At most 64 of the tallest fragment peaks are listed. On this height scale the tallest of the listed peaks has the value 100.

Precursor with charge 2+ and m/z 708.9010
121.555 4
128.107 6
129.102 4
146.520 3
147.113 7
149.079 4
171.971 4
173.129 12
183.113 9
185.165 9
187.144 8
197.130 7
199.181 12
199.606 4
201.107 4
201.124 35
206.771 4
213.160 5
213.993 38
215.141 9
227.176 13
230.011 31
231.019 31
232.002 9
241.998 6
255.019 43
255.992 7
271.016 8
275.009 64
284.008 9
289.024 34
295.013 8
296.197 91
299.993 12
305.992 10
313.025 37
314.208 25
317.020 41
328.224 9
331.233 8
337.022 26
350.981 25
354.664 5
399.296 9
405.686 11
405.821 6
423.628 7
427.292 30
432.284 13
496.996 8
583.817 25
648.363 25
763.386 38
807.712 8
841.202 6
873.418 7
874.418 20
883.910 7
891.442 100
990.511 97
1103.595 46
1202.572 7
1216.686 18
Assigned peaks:
| m/z | ion |
|---|---|
| 147.113 | y1 +K |
| 331.233 | y3 +AL |
| 432.284 | y4 +T |
| 648.363 | y6 +TD |
| 763.386 | y7 +D |
| 891.442 | y8 +Q |
| 990.511 | y9 +V |
| 1103.595 | y10 +L |
| 1216.686 | y11 +I |
| 201.124 | b2 +VT |
| 314.208 | b3 +I |
| 427.292 | b4 +L |
| 129.102 | y1-18 |
| 874.418 | y8-17 |
| 183.113 | b2-18 |
| 296.197 | b3-18 |
| 173.129 | a2 |
| 399.296 | a4 |
| 185.165 | internal LV-28 |
| 187.144 | internal TI-28 |
| 197.130 | internal TI-18 |
| 199.181 | internal IL-28 |
| 213.160 | internal LV |
| 215.141 | internal TI |
| 227.176 | internal IL |
| 328.224 | internal TIL |
Rank 1: VTILVQDTDTALK [very high]
Mods: none | Molecular formula: C62H109N15O22 | Monoisotopic mass: 1415.7872 Da | Error: +0.2 ppm | Backbone bonds with an ion: 9 of 12 | Protein: Bifunctional epoxide hydrolase 2 (EPHX2, P34913) | Residues: 199-211 | Order not shown by the fragments: V1-T2, T8-D9, A11-L12

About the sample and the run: The sample was taken from Homo sapiens. Fragmentation was done with HCD.